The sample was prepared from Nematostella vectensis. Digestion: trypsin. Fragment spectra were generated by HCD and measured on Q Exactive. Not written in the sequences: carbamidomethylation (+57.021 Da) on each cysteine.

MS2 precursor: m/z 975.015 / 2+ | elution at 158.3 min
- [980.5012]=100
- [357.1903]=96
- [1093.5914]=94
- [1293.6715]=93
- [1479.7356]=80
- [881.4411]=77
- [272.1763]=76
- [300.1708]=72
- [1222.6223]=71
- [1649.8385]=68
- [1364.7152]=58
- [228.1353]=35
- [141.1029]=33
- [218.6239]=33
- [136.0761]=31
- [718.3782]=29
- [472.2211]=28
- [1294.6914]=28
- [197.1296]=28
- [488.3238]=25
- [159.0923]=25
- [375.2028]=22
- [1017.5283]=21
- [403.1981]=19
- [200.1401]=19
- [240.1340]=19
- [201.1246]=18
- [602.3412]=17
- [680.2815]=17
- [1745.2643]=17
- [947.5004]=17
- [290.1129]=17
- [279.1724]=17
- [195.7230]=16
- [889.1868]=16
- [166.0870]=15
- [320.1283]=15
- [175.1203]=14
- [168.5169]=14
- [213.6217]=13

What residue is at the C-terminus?
Arginine, i.e. R.

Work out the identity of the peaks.
175.1203 [y1 +R], 488.3238 [y4 +IVT], 718.3782 [y6 +DD], 881.4411 [y7 +Y], 980.5012 [y8 +V], 1093.5914 [y9 +L], 1222.6223 [y10 +E], 1293.6715 [y11 +A], 1364.7152 [y12 +A], 1479.7356 [y13 +D], 1649.8385 [y15 +GL], 300.1708 [b2 +IW], 357.1903 [b3 +G], 272.1763 [a2], 201.1246 [int(VT)], 472.2211 [int(WGLD)], 136.0761 [Imm-Y], 159.0923 [Imm-W]

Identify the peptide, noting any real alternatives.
{"IWGLDAAELVYDDIVTR": 0.99}

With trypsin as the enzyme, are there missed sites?
Missed cleavages: none.

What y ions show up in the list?
y1, y4, y6, y7, y8, y9, y10, y11, y12, y13 and y15.

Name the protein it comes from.
Partial AB-hydrolase lipase domain-containing protein (NEMVEDRAFT_v1g103440, A7S3Q1), residues 356 to 372; it is shared, with other genes numbering 1.